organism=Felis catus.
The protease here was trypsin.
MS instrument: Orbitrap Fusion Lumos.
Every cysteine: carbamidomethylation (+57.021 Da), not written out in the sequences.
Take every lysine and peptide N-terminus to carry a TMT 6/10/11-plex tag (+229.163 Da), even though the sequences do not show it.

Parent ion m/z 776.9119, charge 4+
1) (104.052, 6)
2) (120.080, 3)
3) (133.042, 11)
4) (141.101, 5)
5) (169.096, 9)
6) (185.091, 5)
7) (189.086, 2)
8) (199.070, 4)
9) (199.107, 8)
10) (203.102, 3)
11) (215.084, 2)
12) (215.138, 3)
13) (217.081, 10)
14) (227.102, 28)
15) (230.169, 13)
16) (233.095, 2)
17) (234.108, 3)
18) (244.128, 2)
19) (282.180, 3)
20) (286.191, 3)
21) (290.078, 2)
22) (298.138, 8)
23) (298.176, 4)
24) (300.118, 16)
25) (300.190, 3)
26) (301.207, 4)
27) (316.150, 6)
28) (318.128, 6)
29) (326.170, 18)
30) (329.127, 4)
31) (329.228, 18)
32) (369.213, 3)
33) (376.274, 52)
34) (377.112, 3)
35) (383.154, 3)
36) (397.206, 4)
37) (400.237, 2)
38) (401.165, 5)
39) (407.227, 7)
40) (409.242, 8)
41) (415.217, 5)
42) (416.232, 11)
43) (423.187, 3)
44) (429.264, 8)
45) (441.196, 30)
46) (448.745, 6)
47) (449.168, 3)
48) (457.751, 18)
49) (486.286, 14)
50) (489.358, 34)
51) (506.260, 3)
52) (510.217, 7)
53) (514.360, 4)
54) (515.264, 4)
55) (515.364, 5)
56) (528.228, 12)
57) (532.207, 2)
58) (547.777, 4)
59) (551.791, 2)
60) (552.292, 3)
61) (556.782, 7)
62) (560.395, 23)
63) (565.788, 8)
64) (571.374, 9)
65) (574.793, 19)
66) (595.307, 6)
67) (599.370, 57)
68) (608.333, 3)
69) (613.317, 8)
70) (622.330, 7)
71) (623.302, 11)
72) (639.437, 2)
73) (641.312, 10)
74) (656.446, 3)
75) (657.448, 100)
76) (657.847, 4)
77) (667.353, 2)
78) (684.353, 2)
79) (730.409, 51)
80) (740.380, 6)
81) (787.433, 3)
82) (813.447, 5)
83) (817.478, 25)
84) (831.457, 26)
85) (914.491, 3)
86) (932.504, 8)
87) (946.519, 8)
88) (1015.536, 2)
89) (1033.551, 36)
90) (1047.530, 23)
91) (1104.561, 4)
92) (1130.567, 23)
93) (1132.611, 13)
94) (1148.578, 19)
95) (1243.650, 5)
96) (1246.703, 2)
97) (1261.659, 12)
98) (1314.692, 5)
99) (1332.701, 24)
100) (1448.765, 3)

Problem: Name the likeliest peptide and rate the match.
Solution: AQGIMTTDTLAPEVDSLVSECPALK
Confidence: 99%

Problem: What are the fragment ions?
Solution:
104.052: imm. M
133.042: imm. C(cam)
141.101: int AP-CO
169.096: int AP
185.091: int TT-H2O
189.086: int TD-CO
199.070: int TD-H2O
199.107: int PE-CO
203.102: int TT
215.084: int MT-H2O
215.138: int TL
217.081: int TD
227.102: int PE
230.169: whole tag
233.095: int MT
282.180: int LAP
290.078: int EC
298.138: int APE
300.118: int TTD-H2O
300.190: int SLV
301.207: b1
316.150: int DSL
318.128: int TTD
326.170: int PEV
329.127: int CPA
329.228: y4 2+
376.274: y1
377.112: int SEC
397.206: int APEV
409.242: y5 2+
415.217: int VDSL
429.264: b2
441.196: int PEVD
449.168: int MTTD
486.286: b3
489.358: y2
528.228: int PEVDS
560.395: y3
571.374: a4
599.370: b4
639.437: y4-H2O
641.312: int PEVDSL
657.448: y4
730.409: b5
813.447: b6-H2O
817.478: y5
831.457: b6
914.491: b7-H2O
932.504: b7
946.519: y6
1015.536: y7-H2O
1033.551: y7
1047.530: b8
1130.567: b9-H2O
1132.611: y8
1148.578: b9
1243.650: b10-H2O
1261.659: b10
1314.692: b11-H2O
1332.701: b11

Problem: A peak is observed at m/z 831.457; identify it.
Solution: The m/z 831.457 peak is b6, meaning the first 6 residues (AQGIMT), charge 1+.

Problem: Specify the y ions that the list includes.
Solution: y1, y2, y3, y4, y5, y6, y7 and y8.

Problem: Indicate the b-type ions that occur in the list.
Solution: b1, b2, b3, b4, b5, b6, b7, b8, b9, b10 and b11.